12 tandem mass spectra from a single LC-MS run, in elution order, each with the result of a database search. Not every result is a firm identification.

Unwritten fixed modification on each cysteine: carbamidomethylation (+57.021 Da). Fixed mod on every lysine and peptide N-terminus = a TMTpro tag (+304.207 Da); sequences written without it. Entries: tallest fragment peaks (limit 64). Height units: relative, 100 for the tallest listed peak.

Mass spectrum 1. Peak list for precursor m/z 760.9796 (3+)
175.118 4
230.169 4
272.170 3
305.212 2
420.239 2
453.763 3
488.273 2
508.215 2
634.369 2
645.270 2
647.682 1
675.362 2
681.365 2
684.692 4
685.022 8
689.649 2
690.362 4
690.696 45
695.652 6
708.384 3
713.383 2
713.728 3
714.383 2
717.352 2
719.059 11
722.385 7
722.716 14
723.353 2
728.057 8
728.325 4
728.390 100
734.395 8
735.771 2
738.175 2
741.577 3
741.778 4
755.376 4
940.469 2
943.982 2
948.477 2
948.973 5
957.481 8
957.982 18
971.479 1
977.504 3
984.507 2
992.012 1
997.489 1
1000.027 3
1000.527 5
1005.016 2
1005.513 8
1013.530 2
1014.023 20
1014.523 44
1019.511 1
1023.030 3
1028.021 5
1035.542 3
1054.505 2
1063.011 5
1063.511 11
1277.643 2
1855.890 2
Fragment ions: 175.12 y1 | 305.21 tag ion | 420.24 b1 | 508.22 y4 | 634.37 b3 | 645.27 y5
Top candidate: DLTHS[+79.9663]DSESS[+79.9663]LHMSDR - 0.25 or DLTHS[+79.9663]DSES[+79.9663]SLHMSDR - 0.20 or DLTHS[+79.9663]DS[+79.9663]ESSLHMSDR - 0.15 or DLTHSDSES[+79.9663]S[+79.9663]LHMSDR - 0.10
Observed mass: 2279.917 Da

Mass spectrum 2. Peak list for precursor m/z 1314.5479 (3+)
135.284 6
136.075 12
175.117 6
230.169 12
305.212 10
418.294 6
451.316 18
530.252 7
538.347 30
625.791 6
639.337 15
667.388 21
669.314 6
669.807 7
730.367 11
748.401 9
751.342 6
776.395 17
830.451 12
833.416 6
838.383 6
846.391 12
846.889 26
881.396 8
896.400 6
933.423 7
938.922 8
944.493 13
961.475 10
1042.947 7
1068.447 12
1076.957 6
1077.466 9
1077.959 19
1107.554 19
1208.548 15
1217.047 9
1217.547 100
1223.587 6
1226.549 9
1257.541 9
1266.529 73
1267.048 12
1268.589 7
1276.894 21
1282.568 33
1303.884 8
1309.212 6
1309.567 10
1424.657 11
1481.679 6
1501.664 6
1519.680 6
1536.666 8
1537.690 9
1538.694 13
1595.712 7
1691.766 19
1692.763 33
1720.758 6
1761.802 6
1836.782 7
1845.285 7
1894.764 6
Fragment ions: 136.08 immonium Y | 305.21 tag ion | 451.32 y1 | 538.35 y2 | 625.79 b9-H2O++ | 639.34 b3 | 667.39 y3 | 669.31 b10-H2O++ | 748.40 a4 | 776.40 b4 | 830.45 y4 | 833.42 b5 | 846.39 y14++ | 944.49 y5 | 961.48 b6 | 1068.45 y17++ | 1076.96 b17-H3PO4++ | 1077.47 b17-H3PO4++ 13C | 1077.96 b17-H3PO4++ 13C2 | 1107.55 y6 | 1268.59 b9 | 1501.66 b11-NH3 | 1519.68 y12-H2O | 1537.69 y12 | 1538.69 y12 13C | 1691.77 y14 | 1692.76 y14 13C
Top candidate: GYNHGQGSYSYSNSYNS[+79.9663]PGGGGGSDYNYESK - 0.35 or GYNHGQGS[+79.9663]YSYSNSYNSPGGGGGSDYNYESK - 0.20 or GYNHGQGSYS[+79.9663]YSNSYNSPGGGGGSDYNYESK - 0.20 or GYNHGQGSYSYSNS[+79.9663]YNSPGGGGGSDYNYESK - 0.05
Observed mass: 3940.622 Da

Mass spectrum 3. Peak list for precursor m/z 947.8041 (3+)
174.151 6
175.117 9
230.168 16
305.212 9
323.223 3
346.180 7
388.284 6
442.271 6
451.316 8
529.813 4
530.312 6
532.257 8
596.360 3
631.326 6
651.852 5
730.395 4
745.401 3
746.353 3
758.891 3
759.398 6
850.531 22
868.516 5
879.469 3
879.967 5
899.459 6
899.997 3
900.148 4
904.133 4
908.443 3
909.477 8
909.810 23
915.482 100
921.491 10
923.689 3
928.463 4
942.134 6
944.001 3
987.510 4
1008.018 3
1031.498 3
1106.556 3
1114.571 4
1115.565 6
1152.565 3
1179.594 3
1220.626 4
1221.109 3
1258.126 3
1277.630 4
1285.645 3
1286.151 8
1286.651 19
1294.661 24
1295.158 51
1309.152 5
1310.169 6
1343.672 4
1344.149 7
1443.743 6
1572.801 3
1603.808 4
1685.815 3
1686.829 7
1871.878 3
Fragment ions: 175.12 y1 | 305.21 tag ion | 346.18 y3 | 442.27 b1 | 529.81 b4-H3PO4++ | 532.26 y4 | 631.33 y5 | 730.40 y6 | 758.89 b8-H3PO4++ | 879.47 b10-H3PO4++ | 879.97 b10-H3PO4++ 13C | 928.46 b10++ | 942.13 parent-NH3+++ | 1114.57 y9 | 1685.82 y14
Top candidate: HKS[+79.9663]DNETNLQQQVVWGNR - 0.90
Bond coverage: 9 of 17; Observed mass: 2840.390 Da

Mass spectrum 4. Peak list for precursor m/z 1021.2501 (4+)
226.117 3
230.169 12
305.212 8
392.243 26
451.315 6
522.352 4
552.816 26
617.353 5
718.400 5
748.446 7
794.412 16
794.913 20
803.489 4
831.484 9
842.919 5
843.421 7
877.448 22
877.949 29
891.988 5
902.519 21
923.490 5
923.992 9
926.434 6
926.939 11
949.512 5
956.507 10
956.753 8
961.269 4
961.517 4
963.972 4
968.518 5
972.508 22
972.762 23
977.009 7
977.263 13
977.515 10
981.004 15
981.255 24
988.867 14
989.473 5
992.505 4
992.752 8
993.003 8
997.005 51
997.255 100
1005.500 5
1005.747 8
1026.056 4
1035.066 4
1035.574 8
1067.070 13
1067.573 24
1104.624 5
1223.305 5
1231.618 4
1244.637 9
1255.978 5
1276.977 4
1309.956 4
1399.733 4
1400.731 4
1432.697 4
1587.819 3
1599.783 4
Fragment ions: 305.21 tag ion | 392.24 b1 | 451.32 y1 | 522.35 y2 | 552.82 y7++ | 617.35 b3 | 718.40 b4 | 748.45 y4 | 794.41 y12++ | 794.91 y12++ 13C | 803.49 a5 | 831.48 b5 | 877.45 y14-H3PO4++ | 877.95 y14-H3PO4++ 13C | 902.52 b6 | 926.43 y14++ | 926.94 y14++ 13C | 1067.07 b15-H3PO4++ | 1067.57 b15-H3PO4++ 13C | 1104.62 y7 | 1399.73 b11 | 1400.73 b11 13C | 1587.82 y12 | 1599.78 b13-H2O
Top candidate: SPQTLAPVGEDAM[+15.9949]KT[+79.9663]PS[+79.9663]PAAEDAREPEAK - 0.90
Bond coverage: 12 of 28; Observed mass: 4080.971 Da

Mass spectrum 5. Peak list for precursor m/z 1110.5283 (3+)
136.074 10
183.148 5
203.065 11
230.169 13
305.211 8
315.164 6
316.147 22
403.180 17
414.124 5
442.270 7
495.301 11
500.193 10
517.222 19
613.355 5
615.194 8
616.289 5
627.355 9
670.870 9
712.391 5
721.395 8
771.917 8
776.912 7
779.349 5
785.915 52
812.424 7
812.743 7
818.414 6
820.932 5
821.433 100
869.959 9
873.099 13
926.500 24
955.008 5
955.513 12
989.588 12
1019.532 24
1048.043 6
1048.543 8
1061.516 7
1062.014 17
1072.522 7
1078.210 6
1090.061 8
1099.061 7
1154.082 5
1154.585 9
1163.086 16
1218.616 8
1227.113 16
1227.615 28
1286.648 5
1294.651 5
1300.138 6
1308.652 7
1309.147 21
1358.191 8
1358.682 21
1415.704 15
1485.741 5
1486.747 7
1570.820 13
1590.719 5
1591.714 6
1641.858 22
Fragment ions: 136.07 immonium Y | 203.07 y2-H3PO4 | 305.21 tag ion | 315.16 internal NSI | 316.15 y3-H3PO4 | 403.18 y4-H3PO4 | 414.12 y3 | 442.27 b1 | 495.30 b3++ | 517.22 y5-H3PO4 | 615.19 y5 | 616.29 y6-H3PO4 | 627.36 b5++ | 670.87 b6++ | 712.39 b7-H2O++ | 721.40 b7++ | 776.91 b8-H2O++ | 779.35 y7-H3PO4 | 785.92 b8++ | 812.42 b9-H2O++ | 821.43 b9++ | 869.96 b10++ | 926.50 b11++ | 955.01 b12++ | 955.51 b12++ 13C | 989.59 b3 | 1019.53 b13++ | 1048.04 b14++ | 1048.54 b14++ 13C | 1090.06 b15-NH3++ | 1154.08 b16-H2O++ | 1154.59 b16-H2O++ 13C | 1163.09 b16++ | 1227.11 b17++ | 1227.62 b17++ 13C | 1300.14 b18-NH3++ | 1308.65 b18++ | 1309.15 b18++ 13C | 1358.19 b19++ | 1358.68 b19++ 13C | 1570.82 b8 | 1590.72 y15-H3PO4 | 1591.71 y15-H3PO4 13C | 1641.86 b9
Top candidate: HKDTYSTEAPLGEGTEQYVNSIS[+79.9663]D - 0.90 or HKDTYSTEAPLGEGTEQYVNS[+79.9663]ISD - 0.10
Bond coverage: 17 of 23; Observed mass: 3328.563 Da

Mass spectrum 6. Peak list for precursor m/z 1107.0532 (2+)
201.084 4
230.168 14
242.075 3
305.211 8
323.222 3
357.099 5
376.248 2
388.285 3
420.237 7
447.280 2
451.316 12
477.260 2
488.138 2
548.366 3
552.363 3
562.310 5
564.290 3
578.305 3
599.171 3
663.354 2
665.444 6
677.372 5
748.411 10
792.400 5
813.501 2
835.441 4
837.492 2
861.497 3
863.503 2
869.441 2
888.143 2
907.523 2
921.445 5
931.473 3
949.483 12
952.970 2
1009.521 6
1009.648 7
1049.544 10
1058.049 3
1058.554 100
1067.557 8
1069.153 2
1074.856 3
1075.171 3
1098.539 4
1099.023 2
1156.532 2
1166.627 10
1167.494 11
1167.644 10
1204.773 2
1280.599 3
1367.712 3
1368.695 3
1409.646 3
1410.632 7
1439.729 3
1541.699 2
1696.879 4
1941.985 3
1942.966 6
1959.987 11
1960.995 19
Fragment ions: 305.21 tag ion | 420.24 b1 | 451.32 y1 | 477.26 b2 | 552.36 y2 | 564.29 b3 | 665.44 y3 | 677.37 b4 | 748.41 b5 | 835.44 b6 | 837.49 y5 | 931.47 b7-H2O | 949.48 b7 | 1058.05 parent-H3PO4++ | 1098.54 parent-NH3++ | 1166.63 y8-H3PO4 | 1367.71 y10-H3PO4
Top candidate: DGSLASNPYS[+79.9663]GDLTK - 0.99
Bond coverage: 11 of 14; Observed mass: 2212.092 Da

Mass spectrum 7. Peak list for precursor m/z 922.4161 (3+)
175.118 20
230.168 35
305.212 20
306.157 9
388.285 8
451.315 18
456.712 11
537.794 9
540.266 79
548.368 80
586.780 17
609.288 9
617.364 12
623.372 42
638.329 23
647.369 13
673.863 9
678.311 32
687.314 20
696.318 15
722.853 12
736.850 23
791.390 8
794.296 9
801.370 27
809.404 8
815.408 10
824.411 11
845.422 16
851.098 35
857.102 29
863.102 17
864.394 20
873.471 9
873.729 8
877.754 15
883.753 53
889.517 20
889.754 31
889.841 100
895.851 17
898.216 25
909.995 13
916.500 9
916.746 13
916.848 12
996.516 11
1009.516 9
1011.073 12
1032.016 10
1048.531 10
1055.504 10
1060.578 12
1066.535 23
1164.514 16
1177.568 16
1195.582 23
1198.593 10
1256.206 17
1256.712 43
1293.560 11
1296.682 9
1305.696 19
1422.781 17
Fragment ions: 175.12 y1 | 305.21 tag ion | 306.16 y2 | 456.71 b6-H2O++ | 537.79 b8-H3PO4++ | 540.27 y4 | 586.78 b8++ | 609.29 y5-H3PO4 | 617.36 b3-H3PO4 | 638.33 b10-H3PO4++ | 678.31 b10-H2O++ | 687.31 b10++ | 696.32 y6-H3PO4 | 736.85 b11++ | 794.30 y6 | 801.37 b12++ | 809.40 y7-H3PO4 | 824.41 b14-H3PO4++ | 864.39 b14-H2O++ | 889.75 parent-H3PO4+++ | 916.75 parent-NH3+++ | 1009.52 y9-H3PO4 | 1066.54 y10-H3PO4 | 1164.51 y10 | 1195.58 y11-H3PO4 | 1293.56 y11
Top candidate: RSS[+79.9663]AGSLESNVEGSIISS[+79.9663]PHMR - 0.40 or RS[+79.9663]SAGSLESNVEGSIISS[+79.9663]PHMR - 0.30 or RSSAGS[+79.9663]LESNVEGSIISS[+79.9663]PHMR - 0.25
Observed mass: 2764.226 Da

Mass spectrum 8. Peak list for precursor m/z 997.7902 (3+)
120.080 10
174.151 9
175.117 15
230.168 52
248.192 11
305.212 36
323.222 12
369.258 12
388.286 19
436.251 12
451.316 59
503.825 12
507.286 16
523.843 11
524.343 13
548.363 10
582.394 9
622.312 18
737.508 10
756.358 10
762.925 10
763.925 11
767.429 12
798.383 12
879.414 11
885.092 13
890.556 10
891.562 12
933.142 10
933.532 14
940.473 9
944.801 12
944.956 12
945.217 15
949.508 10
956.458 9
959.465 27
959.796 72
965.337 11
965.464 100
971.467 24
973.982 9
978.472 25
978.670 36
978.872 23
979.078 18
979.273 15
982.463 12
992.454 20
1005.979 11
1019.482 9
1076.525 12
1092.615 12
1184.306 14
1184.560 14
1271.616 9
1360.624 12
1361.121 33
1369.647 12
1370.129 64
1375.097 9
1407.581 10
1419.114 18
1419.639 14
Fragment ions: 120.08 immonium F | 305.21 tag ion | 436.25 b1 | 451.32 y1 | 507.29 b2 | 523.84 y3++ | 524.34 y3++ 13C | 622.31 b3 | 762.93 y7++ | 879.41 b6-H3PO4
Top candidate: MADTS[+79.9663]SMDEDFESDYKK - 0.40 or MADT[+79.9663]SSMDEDFESDYKK - 0.25 or MADTSS[+79.9663]MDEDFESDYKK - 0.20
Observed mass: 2990.349 Da

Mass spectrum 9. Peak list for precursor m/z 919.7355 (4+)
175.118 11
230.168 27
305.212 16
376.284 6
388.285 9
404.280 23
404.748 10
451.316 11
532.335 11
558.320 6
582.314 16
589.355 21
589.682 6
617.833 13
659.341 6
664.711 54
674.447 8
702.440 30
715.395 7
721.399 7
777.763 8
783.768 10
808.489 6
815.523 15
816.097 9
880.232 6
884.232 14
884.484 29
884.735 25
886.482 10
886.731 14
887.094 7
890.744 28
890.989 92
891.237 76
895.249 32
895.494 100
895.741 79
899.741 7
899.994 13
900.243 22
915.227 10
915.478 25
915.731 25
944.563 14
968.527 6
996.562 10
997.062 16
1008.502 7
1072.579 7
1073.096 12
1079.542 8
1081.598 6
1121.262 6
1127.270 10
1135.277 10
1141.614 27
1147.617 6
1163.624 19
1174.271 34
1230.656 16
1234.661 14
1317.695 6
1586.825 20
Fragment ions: 175.12 y1 | 305.21 tag ion | 376.28 a1 | 404.28 b1 | 404.75 y5++ | 532.34 b2 | 582.31 y8++ | 589.36 b3 | 617.83 y9++ | 664.71 y13+++ | 674.45 a4 | 702.44 b4 | 808.49 y5 | 815.52 b5 | 816.10 y17+++ | 915.23 parent-H2O++++ | 915.48 parent-NH3++++ | 915.73 parent-NH3++++ 13C | 944.56 b6 | 996.56 y13++ | 997.06 y13++ 13C | 1081.60 y15-H3PO4++ | 1163.62 y8 | 1230.66 b9 | 1234.66 y9 | 1317.70 b10 | 1586.83 b13-H3PO4
Top candidate: VQGLLENGDSVTS[+79.9663]PEKVAPEEGSGKR - 0.90 or VQGLLENGDSVT[+79.9663]SPEKVAPEEGSGKR - 0.10
Bond coverage: 13 of 25; Observed mass: 3674.913 Da

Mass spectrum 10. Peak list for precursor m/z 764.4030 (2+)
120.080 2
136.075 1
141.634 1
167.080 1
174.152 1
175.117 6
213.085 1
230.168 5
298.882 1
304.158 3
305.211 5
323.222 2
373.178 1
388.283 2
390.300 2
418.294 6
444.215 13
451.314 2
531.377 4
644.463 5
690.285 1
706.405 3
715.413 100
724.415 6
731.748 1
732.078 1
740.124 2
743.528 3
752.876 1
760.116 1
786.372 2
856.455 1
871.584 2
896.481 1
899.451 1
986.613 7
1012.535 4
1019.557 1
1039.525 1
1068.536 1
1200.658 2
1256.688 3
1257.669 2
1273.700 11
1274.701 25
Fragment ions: 175.12 y1 | 304.16 y2 | 305.21 tag ion | 373.18 y3-H3PO4 | 390.30 a1 | 418.29 b1 | 444.22 y4-H3PO4 | 531.38 b2 | 644.46 b3 | 715.41 parent-H3PO4++ | 743.53 b4 | 786.37 y7-H3PO4 | 871.58 b5 | 899.45 y8-H3PO4 | 986.61 b6 | 1012.54 y9-H3PO4
Top candidate: LLIVQDAS[+79.9663]ER - 0.99
Bond coverage: 8 of 9; Observed mass: 1526.791 Da

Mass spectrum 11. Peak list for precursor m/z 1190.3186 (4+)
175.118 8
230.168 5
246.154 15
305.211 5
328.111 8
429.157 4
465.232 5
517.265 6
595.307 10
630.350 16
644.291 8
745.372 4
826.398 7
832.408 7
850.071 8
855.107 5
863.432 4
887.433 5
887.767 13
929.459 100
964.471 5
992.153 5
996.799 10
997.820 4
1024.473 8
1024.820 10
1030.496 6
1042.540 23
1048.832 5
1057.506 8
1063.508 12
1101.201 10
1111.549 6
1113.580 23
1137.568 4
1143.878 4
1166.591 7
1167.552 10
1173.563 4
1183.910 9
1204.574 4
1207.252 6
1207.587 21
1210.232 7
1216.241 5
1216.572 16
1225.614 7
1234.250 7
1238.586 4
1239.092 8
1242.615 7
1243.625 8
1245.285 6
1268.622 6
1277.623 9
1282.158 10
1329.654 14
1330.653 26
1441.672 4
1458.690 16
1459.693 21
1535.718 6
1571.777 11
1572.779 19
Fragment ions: 175.12 y1 | 246.15 y2 | 305.21 tag ion | 328.11 internal PDD | 429.16 internal PDDT | 465.23 y9++ | 517.27 y5 | 595.31 b9-H3PO4++ | 630.35 y6 | 644.29 b9++ | 745.37 y7 | 832.41 y8 | 863.43 b6 | 887.43 b20+++ | 887.77 b20+++ 13C | 929.46 y9 | 964.47 b7 | 1042.54 y10 | 1113.58 y11 | 1137.57 b16++ | 1143.88 b27+++ | 1238.59 b18++ | 1239.09 b18++ 13C | 1242.62 y12 | 1243.63 y12 13C | 1329.65 y13 | 1330.65 b20++ | 1458.69 y14 | 1459.69 y14 13C | 1535.72 b24-H2O++ | 1571.78 y15 | 1572.78 y15 13C
Top candidate: TEAGAETRS[+79.9663]PGKAEAESDALPDDTVIESEALPSDIAAEAR - 0.85
Bond coverage: 19 of 39; Observed mass: 4757.245 Da

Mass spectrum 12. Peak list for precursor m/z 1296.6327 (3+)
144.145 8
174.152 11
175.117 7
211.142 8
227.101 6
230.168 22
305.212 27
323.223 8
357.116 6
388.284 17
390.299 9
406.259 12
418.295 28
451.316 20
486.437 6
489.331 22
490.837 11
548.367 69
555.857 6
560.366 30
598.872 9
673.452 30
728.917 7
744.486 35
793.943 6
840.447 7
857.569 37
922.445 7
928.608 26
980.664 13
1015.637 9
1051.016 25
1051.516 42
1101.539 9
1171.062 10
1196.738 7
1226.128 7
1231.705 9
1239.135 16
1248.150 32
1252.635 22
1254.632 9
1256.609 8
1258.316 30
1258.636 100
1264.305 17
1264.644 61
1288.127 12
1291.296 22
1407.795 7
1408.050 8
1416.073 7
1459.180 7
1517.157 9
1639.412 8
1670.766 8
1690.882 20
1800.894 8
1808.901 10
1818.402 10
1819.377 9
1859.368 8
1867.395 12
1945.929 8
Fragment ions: 305.21 tag ion | 390.30 a1 | 418.30 b1 | 451.32 y1 | 489.33 b2 | 490.84 y3++ | 548.37 y2 | 560.37 b3 | 598.87 y5++ | 673.45 b4 | 728.92 y7++ | 744.49 b5 | 857.57 b6 | 928.61 b7 | 980.66 y3 | 1015.64 b8 | 1051.02 y12++ | 1051.52 y12++ 13C | 1101.54 y13++ | 1196.74 y5 | 1231.71 b10 | 1670.77 b25++
Top candidate: LAALALASSENS[+79.9663]SSTPEECEEMSEKPK - 0.30 or LAALALASSENSSS[+79.9663]TPEECEEMSEKPK - 0.30 or LAALALASSENSS[+79.9663]STPEECEEMSEKPK - 0.25 or LAALALASS[+79.9663]ENSSSTPEECEEMSEKPK - 0.05
Observed mass: 3886.876 Da

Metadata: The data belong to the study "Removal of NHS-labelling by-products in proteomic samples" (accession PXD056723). The study's record names Homo sapiens and Bos taurus. Experimental condition: strain: Expi293; material: cell line tryptic peptides; treatment: pooled quench conditions; extract: phosphopeptide enriched (Zr IMAC); pooled channels: Tris, hydroxylamine, methylamine quench. The digesting enzyme was trypsin. Fragmentation: HCD; instrument: Orbitrap Ascend.